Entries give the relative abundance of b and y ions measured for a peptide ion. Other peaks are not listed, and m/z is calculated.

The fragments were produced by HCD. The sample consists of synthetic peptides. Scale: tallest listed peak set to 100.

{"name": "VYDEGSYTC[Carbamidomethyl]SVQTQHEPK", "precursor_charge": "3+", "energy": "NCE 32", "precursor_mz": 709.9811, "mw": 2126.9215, "peaks": [[147.113, 37, "y1"], [187.108, 16, "y3 2+"], [244.166, 76, "y2"], [263.139, 34, "b2"], [373.208, 21, "y3"], [378.166, 31, "b3"], [510.267, 29, "y4"], [638.326, 12, "y5"], [657.809, 27, "y11 2+"], [739.341, 58, "y12 2+"], [782.857, 19, "y13 2+"], [811.367, 65, "y14 2+"], [875.889, 33, "y15 2+"], [933.402, 100, "y16 2+"], [1014.934, 37, "y17 2+"], [1053.532, 36, "y9"], [1213.563, 40, "y10"], [1314.611, 39, "y11"]]}

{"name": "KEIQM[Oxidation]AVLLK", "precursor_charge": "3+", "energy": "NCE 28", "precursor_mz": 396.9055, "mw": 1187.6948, "peaks": [[147.113, 100, "y1"], [187.144, 5, "y3 2+"], [250.147, 15, "b4 2+"], [258.145, 9, "b2"], [260.197, 43, "y2"], [323.665, 26, "b5 2+"], [371.229, 12, "b3"], [373.281, 43, "y3"], [466.286, 10, "y8 2+"], [472.349, 38, "y4"], [499.287, 45, "b4"], [543.386, 41, "y5"], [690.422, 13, "y6"], [717.360, 15, "b6"]]}

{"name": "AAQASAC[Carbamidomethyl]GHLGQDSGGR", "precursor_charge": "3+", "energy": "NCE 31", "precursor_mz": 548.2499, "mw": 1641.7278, "peaks": [[143.081, 17, "b2"], [175.119, 5, "y1"], [271.140, 20, "b3"], [342.177, 6, "b4"], [376.194, 15, "y4"], [463.726, 10, "y9 2+"], [491.221, 10, "y5"], [492.236, 18, "y10 2+"], [500.246, 3, "b6"], [512.735, 12, "b11 2+"], [572.252, 24, "y11 2+"], [607.770, 24, "y12 2+"], [619.279, 5, "y6"], [651.286, 68, "y13 2+"], [676.301, 28, "y7"], [677.794, 8, "b14 2+"], [686.805, 100, "y14 2+"], [750.834, 17, "y15 2+"], [786.353, 4, "y16 2+"], [789.385, 15, "y8"], [983.465, 7, "y10"]]}

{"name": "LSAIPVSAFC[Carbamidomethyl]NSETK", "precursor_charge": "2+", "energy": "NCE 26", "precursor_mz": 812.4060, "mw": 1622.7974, "peaks": [[147.113, 1, "y1"], [201.123, 2, "b2"], [248.160, 1, "y2"], [272.160, 32, "b3"], [377.203, 1, "y3"], [385.245, 13, "b4"], [464.235, 1, "y4"], [482.297, 1, "b5"], [578.278, 1, "y5"], [581.366, 1, "b6"], [620.287, 37, "y11 2+"], [676.829, 4, "y12 2+"], [738.309, 3, "y6"], [739.435, 1, "b8"], [885.377, 4, "y7"], [956.414, 4, "y8"], [1043.446, 14, "y9"], [1142.515, 4, "y10"], [1239.567, 100, "y11"], [1352.651, 1, "y12"], [1423.689, 1, "y13"]]}

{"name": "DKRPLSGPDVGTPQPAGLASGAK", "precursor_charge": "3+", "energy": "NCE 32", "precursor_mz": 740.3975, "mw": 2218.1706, "peaks": [[147.113, 2, "y1"], [218.150, 1, "y2"], [244.129, 1, "b2"], [275.171, 3, "y3"], [337.695, 1, "y8 2+"], [362.203, 7, "y4"], [377.714, 1, "b7 2+"], [386.222, 13, "y9 2+"], [400.230, 5, "b3"], [426.240, 3, "b8 2+"], [433.241, 8, "y5"], [483.754, 27, "b9 2+"], [498.777, 23, "y11 2+"], [533.288, 10, "b10 2+"], [546.325, 2, "y6"], [549.301, 3, "y12 2+"], [561.799, 10, "b11 2+"], [603.346, 16, "y7"], [610.367, 3, "b5"], [612.323, 12, "b12 2+"], [627.346, 1, "y14 2+"], [660.849, 2, "b13 2+"], [674.383, 7, "y8"], [697.399, 2, "b6"], [724.878, 4, "b14 2+"], [754.421, 5, "b7"], [771.436, 100, "y9"], [837.434, 1, "b17 2+"], [851.473, 3, "b8"], [899.495, 3, "y10"], [966.500, 14, "b9"], [996.547, 36, "y11"], [1065.569, 5, "b10"], [1097.595, 1, "y12"], [1122.590, 7, "b11"], [1154.616, 4, "y13"], [1223.638, 12, "b12"], [1253.685, 1, "y14"], [1368.712, 1, "y15"], [1448.749, 1, "b14"]]}

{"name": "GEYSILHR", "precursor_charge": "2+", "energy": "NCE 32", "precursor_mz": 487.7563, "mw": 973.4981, "peaks": [[175.119, 28, "y1"], [187.071, 32, "b2"], [269.677, 4, "y4 2+"], [312.178, 29, "y2"], [313.193, 10, "y5 2+"], [350.135, 8, "b3"], [394.724, 29, "y6 2+"], [425.262, 62, "y3"], [437.167, 6, "b4"], [459.246, 2, "y7 2+"], [538.346, 42, "y4"], [550.251, 1, "b5"], [625.378, 100, "y5"], [663.335, 1, "b6"], [788.441, 59, "y6"], [800.394, 1, "b7"]]}

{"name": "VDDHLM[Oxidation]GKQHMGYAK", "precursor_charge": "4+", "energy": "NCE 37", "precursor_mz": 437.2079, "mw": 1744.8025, "peaks": [[147.113, 100, "y1"], [215.103, 7, "b2"], [218.150, 75, "y2"], [353.671, 21, "y6 2+"], [381.213, 9, "y3"], [438.235, 70, "y4"], [467.188, 5, "b4"], [472.901, 7, "y12 3+"], [510.258, 6, "y9 2+"], [549.585, 6, "y14 3+"], [569.275, 55, "y5"], [580.273, 5, "b5"], [583.776, 9, "y10 2+"], [640.318, 19, "y11 2+"], [706.334, 40, "y6"], [834.393, 15, "y7"]]}

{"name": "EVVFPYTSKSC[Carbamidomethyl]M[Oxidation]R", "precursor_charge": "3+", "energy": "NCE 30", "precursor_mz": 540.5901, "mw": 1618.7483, "peaks": [[175.119, 2, "y1"], [229.118, 8, "b2"], [328.187, 1, "b3"], [392.676, 2, "y6 2+"], [443.199, 7, "y7 2+"], [524.731, 13, "y8 2+"], [569.217, 6, "y4"], [573.258, 100, "y9 2+"], [646.792, 35, "y10 2+"], [696.326, 14, "y11 2+"], [697.312, 3, "y5"], [784.344, 5, "y6"], [885.392, 9, "y7"], [1048.455, 5, "y8"], [1145.508, 4, "y9"]]}

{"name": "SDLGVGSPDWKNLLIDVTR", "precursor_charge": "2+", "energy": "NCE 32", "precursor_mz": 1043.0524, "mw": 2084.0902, "peaks": [[175.119, 18, "y1"], [203.066, 6, "b2"], [276.167, 8, "y2"], [316.150, 13, "b3"], [373.172, 54, "b4"], [375.235, 61, "y3"], [472.240, 15, "b5"], [490.262, 33, "y4"], [529.262, 5, "b6"], [603.346, 23, "y5"], [616.294, 10, "b7"], [629.369, 14, "y10 2+"], [686.883, 3, "y11 2+"], [716.430, 31, "y6"], [735.409, 39, "y12 2+"], [778.925, 15, "y13 2+"], [798.425, 9, "b15 2+"], [807.436, 22, "y14 2+"], [829.514, 20, "y7"], [856.970, 12, "y15 2+"], [885.481, 22, "y16 2+"], [942.023, 25, "y17 2+"], [943.557, 65, "y8"], [999.536, 3, "y18 2+"], [1071.652, 36, "y9"], [1256.591, 3, "b12"], [1257.731, 61, "y10"], [1372.758, 11, "y11"], [1469.811, 100, "y12"], [1482.759, 4, "b14"], [1556.843, 17, "y13"], [1595.843, 7, "b15"], [1613.865, 64, "y14"], [1712.933, 5, "y15"], [1769.954, 5, "y16"]]}

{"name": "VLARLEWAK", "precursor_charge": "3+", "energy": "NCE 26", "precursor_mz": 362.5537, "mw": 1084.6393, "peaks": [[147.113, 18, "y1"], [213.160, 4, "b2"], [218.150, 9, "y2"], [401.732, 1, "y6 2+"], [404.229, 6, "y3"], [437.251, 77, "y7 2+"], [470.274, 8, "b8 2+"], [493.793, 100, "y8 2+"], [533.272, 1, "y4"], [646.356, 2, "y5"], [682.425, 1, "b6"], [802.457, 1, "y6"], [873.494, 1, "y7"]]}

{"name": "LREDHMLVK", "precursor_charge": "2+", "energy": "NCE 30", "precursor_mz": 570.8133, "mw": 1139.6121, "peaks": [[147.113, 51, "y1"], [246.181, 37, "y2"], [326.164, 27, "b5 2+"], [359.265, 10, "y3"], [391.684, 100, "b6 2+"], [448.226, 97, "b7 2+"], [490.306, 3, "y4"], [497.761, 37, "b8 2+"], [514.262, 33, "b4"], [514.271, 33, "y8 2+"], [627.365, 9, "y5"], [651.321, 46, "b5"], [782.361, 28, "b6"], [871.434, 3, "y7"], [895.445, 43, "b7"], [994.514, 29, "b8"]]}

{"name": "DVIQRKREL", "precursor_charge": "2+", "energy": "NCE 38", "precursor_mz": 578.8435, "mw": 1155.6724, "peaks": [[215.103, 43, "b2"], [328.187, 7, "b3"], [415.254, 7, "y6 2+"], [417.246, 7, "y3"], [448.775, 14, "b7 2+"], [471.796, 7, "y7 2+"], [513.296, 20, "b8 2+"], [521.330, 100, "y8 2+"], [545.341, 27, "y4"], [612.346, 7, "b5"], [740.441, 7, "b6"], [829.500, 5, "y6"], [942.584, 5, "y7"]]}

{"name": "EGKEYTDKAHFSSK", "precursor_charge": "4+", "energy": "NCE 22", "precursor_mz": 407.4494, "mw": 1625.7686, "peaks": [[147.113, 12, "y1"], [226.119, 2, "y6 3+"], [234.145, 13, "y2"], [234.626, 59, "y4 2+"], [268.817, 8, "y7 3+"], [303.156, 3, "y5 2+"], [307.159, 6, "y8 3+"], [315.166, 4, "b3"], [321.177, 52, "y3"], [338.674, 13, "y6 2+"], [340.842, 18, "y9 3+"], [387.184, 12, "b10 3+"], [395.196, 60, "y10 3+"], [438.210, 9, "y11 3+"], [444.209, 9, "b4"], [460.235, 100, "y8 2+"], [465.218, 4, "b12 3+"], [468.245, 44, "y4"], [476.225, 8, "b8 2+"], [480.909, 7, "y12 3+"], [494.228, 63, "b13 3+"], [499.916, 43, "y13 3+"], [510.759, 68, "y9 2+"], [580.273, 15, "b10 2+"], [592.291, 5, "y10 2+"], [605.304, 4, "y5"], [656.812, 6, "y11 2+"], [676.341, 6, "y6"]]}

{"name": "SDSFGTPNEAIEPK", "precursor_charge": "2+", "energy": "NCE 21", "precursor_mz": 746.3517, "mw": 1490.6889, "peaks": [[147.113, 1, "y1"], [203.066, 4, "b2"], [244.166, 27, "y2"], [290.098, 10, "b3"], [373.208, 18, "y3"], [437.167, 6, "b4"], [449.237, 2, "y8 2+"], [486.292, 3, "y4"], [494.188, 6, "b5"], [499.761, 2, "y9 2+"], [528.272, 1, "y10 2+"], [557.329, 5, "y5"], [595.236, 30, "b6"], [601.806, 11, "y11 2+"], [645.322, 16, "y12 2+"], [686.372, 1, "y6"], [702.836, 1, "y13 2+"], [800.415, 2, "y7"], [806.332, 1, "b8"], [897.468, 100, "y8"], [935.374, 2, "b9"], [998.515, 16, "y9"], [1006.411, 2, "b10"], [1055.537, 42, "y10"], [1119.495, 9, "b11"], [1202.605, 5, "y11"], [1248.538, 11, "b12"], [1289.637, 2, "y12"]]}